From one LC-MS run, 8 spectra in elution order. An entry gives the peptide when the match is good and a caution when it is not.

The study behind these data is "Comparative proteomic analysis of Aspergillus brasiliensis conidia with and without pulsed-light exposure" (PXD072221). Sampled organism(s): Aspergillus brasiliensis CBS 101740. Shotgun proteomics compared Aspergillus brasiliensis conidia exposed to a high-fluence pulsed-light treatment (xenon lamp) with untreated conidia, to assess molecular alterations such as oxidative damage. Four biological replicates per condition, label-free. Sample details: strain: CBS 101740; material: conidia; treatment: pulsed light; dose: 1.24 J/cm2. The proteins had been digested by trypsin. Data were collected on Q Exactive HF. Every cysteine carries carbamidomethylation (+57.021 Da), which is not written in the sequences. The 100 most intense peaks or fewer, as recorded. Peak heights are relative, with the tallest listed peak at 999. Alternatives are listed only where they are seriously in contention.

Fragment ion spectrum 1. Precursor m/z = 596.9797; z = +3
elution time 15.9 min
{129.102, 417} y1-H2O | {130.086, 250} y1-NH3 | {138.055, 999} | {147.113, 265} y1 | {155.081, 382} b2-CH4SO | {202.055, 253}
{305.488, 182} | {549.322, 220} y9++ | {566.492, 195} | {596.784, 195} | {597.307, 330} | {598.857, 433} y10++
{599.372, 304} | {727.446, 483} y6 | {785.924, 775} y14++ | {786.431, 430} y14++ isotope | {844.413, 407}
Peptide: AM(ox)GTTDVRVDPQLNKK
Confidence in the match: 90%

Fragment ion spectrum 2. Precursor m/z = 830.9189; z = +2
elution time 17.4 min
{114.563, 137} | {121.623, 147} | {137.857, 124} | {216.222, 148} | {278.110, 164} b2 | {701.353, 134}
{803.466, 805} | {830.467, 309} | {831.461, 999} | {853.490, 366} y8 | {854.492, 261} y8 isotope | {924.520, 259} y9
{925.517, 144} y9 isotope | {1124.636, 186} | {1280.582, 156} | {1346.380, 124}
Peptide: YNSATAEAPAAVDRPK
Confidence in the match: 60%

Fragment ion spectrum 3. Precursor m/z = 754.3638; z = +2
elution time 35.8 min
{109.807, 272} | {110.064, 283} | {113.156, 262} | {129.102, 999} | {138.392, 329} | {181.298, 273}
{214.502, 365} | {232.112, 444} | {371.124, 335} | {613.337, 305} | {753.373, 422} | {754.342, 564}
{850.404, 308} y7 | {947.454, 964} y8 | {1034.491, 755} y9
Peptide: TICVSPYGQPTER
Confidence in the match: 90%

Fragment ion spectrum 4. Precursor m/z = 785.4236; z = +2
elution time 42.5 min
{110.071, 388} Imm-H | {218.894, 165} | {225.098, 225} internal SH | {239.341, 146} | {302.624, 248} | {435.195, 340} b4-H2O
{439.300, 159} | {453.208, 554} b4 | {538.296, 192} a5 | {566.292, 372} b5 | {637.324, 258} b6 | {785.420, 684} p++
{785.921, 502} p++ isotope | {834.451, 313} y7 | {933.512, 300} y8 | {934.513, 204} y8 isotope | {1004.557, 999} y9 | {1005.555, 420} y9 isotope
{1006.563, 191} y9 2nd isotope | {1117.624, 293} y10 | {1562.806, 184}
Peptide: DLSHIAVTFGRPEK
Confidence in the match: 90%

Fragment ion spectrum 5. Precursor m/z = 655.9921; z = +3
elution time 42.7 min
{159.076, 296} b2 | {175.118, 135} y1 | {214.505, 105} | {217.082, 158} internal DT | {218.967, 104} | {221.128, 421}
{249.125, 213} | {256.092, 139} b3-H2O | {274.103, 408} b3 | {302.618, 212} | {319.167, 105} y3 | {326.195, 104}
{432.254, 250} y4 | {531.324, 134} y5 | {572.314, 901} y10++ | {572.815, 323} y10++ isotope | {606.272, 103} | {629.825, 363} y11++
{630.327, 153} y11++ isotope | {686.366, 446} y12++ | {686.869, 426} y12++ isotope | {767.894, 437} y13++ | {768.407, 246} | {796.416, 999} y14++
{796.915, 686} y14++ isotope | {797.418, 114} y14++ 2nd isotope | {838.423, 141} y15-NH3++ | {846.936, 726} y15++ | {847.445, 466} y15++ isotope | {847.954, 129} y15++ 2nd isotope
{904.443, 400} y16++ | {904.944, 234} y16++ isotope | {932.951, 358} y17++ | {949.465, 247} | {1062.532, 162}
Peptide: TGDTGYIDNRDNLVLSGR
Confidence in the match: 99%

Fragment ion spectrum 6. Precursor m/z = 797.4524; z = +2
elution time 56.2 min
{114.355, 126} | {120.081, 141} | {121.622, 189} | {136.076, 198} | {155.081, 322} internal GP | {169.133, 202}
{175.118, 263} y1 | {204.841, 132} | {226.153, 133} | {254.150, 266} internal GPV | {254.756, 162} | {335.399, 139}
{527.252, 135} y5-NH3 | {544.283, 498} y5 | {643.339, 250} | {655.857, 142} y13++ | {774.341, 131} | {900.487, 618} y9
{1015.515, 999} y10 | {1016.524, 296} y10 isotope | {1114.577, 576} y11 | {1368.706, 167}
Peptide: LLGPVVDGTVVPNGTR
Confidence in the match: 90%

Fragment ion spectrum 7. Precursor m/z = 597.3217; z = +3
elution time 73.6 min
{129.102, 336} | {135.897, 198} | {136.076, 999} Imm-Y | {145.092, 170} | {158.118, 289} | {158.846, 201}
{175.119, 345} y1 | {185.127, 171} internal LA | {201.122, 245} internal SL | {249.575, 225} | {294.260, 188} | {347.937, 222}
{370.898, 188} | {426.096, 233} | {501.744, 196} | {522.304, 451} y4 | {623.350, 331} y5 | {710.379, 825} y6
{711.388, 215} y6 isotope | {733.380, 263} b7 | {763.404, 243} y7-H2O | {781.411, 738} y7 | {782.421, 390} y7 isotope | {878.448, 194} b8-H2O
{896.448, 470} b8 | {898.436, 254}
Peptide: KEAFLGSYLASTFSLR
Confidence in the match: 90%

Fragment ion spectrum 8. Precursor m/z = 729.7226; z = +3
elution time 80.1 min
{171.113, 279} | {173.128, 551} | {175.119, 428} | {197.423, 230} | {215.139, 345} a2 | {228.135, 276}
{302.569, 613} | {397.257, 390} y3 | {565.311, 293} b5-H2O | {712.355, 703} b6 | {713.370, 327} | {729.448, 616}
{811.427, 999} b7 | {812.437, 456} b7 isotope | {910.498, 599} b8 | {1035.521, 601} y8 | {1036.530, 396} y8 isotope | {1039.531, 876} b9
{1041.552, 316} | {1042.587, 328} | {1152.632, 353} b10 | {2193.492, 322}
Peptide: ELRPSEVVELFQEAYHLK
Confidence in the match: 90%